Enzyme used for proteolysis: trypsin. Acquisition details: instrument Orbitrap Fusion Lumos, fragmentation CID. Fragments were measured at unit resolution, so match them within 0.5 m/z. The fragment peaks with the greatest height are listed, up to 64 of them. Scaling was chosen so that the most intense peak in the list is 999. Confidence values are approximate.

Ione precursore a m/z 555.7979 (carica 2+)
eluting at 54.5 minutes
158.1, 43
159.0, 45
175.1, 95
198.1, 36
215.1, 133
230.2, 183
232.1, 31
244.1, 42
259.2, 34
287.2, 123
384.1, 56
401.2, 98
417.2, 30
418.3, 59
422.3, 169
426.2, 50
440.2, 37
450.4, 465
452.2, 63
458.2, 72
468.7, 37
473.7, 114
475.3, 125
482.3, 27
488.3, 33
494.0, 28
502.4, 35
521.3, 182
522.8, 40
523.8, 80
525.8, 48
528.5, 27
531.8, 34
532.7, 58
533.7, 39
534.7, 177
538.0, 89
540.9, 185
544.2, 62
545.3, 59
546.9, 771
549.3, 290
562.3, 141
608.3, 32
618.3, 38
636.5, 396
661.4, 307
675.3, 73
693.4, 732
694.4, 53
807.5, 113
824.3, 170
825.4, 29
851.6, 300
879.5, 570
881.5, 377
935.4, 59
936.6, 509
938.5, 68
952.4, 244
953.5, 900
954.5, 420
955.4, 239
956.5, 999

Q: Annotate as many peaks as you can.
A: [(158.1, "y1-NH3"), (159.0, "immonium W"), (175.1, "y1"), (215.1, "y2-NH3"), (232.1, "y2"), (259.2, "a1"), (287.2, "b1"), (401.2, "y3-NH3"), (418.3, "y3"), (422.3, "a2"), (450.4, "b2"), (458.2, "y4-NH3"), (475.3, "y4"), (521.3, "a3"), (544.2, "y5-H2O"), (546.9, "parent-H2O(2+)"), (549.3, "b3"), (562.3, "y5"), (618.3, "b4-H2O"), (636.5, "b4"), (661.4, "y6"), (675.3, "b5-H2O"), (693.4, "b5"), (694.4, "b5 iso1"), (807.5, "y7-NH3"), (824.3, "y7"), (825.4, "y7 iso1"), (851.6, "a6"), (879.5, "b6"), (936.6, "b7")]

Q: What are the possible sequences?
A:
* [TMT6plex]-GYVSGWGR - 0.99